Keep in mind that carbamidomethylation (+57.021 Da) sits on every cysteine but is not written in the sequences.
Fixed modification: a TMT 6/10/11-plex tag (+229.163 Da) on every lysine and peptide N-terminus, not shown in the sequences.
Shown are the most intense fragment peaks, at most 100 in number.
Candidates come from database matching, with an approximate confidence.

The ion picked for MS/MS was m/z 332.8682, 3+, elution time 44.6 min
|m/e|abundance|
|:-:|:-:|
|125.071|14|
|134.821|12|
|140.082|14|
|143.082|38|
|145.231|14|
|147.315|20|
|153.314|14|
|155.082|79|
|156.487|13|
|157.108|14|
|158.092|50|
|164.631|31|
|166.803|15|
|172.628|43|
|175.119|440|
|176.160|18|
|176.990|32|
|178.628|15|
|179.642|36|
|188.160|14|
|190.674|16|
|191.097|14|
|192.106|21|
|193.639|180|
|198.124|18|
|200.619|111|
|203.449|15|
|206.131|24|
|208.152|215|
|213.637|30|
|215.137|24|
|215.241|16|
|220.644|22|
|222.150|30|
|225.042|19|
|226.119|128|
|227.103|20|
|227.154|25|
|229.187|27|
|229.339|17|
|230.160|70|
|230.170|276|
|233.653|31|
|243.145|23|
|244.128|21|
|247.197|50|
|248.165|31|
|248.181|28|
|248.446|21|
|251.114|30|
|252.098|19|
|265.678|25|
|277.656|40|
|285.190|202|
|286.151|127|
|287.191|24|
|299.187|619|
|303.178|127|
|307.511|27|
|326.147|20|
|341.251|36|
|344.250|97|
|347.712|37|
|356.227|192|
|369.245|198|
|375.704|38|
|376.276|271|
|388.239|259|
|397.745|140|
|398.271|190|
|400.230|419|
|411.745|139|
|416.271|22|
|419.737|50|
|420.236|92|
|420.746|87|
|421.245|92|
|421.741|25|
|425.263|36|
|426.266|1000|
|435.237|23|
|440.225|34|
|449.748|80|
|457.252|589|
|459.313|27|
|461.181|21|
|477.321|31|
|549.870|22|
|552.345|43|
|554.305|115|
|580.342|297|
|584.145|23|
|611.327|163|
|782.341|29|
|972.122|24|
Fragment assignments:
  175.119 y1
  303.178 y2
  400.230 y3
  200.619 y3 2+
  457.252 y4
  554.305 y5
  277.656 y5 2+
  611.327 y6
  193.639 b1 2+
  222.150 b2 2+
  299.187 b4 2+
  347.712 b5 2+
  411.745 b6 2+
  157.108 y1-H2O
  158.092 y1-NH3
  286.151 y2-NH3
  192.106 y3-NH3 2+
  440.225 y4-NH3
  426.266 b2-NH3
  213.637 b2-NH3 2+
  580.342 b4-NH3
  155.082 int GP
  198.124 int PQ-CO
  226.119 int PQ
  230.170 whole tag
ID: RGPGPQR
Posterior probability: 0.98
Modifications: only the fixed ones | Formula: C39[13C]4H74N15[15N]O11 | Mass error: +0.0 ppm | Explained intensity: 59% | From protein: Protein AHNAK2 (AHNAK2, Q8IVF2) | Location: 271-277 | Taxon: Homo sapiens

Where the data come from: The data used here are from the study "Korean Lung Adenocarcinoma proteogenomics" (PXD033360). The sample analysed here came from Homo sapiens. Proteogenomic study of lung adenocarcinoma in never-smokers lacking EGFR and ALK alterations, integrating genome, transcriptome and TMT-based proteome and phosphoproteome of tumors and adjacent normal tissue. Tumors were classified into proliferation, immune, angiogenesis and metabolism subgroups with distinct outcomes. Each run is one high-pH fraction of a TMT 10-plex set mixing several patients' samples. Experimental condition: material: lung tissue; clinical group: never-smoker lung adenocarcinoma without EGFR or ALK alteration; extract: tryptic peptides, high-pH reversed-phase fraction, global proteome; fraction: 2. Digest: trypsin. Which instrument and fragmentation? Q Exactive and HCD.